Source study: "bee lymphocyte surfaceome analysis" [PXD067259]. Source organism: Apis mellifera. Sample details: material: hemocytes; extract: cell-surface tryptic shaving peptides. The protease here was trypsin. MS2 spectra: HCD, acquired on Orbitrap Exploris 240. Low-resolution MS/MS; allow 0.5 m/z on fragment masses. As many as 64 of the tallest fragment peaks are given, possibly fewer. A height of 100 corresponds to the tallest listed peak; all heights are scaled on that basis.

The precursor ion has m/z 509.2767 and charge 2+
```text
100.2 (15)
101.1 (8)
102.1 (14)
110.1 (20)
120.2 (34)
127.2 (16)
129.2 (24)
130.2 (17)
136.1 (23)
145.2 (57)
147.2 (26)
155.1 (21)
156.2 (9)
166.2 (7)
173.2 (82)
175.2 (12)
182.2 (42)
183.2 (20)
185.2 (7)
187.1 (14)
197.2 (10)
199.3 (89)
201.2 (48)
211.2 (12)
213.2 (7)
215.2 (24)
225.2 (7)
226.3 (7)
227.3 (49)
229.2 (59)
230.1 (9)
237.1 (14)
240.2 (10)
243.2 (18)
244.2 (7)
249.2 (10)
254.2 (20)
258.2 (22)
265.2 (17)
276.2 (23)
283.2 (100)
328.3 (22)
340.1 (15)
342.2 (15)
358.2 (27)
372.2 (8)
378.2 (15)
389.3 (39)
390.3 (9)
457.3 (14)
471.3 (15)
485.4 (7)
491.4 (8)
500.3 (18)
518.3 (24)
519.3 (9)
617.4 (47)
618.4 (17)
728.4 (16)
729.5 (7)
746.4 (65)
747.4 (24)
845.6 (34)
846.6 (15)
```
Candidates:
1) ATVEVELEK (0.99)
Modified residues: none | Chemical formula: C44H76N10O17 | Explained intensity: 39%
Explained peaks: 129.2 y1-H2O; 145.2 a2; 147.2 y1; 155.1 b2-H2O; 173.2 b2; 254.2 b3-H2O; 258.2 y2-H2O; 276.2 y2; 372.2 y3-NH3; 389.3 y3; 390.3 y3 iso1; 518.3 y4; 519.3 y4 iso1; 617.4 y5; 618.4 y5 iso1; 728.4 y6-H2O; 746.4 y6; 747.4 y6 iso1; 845.6 y7; 846.6 y7 iso1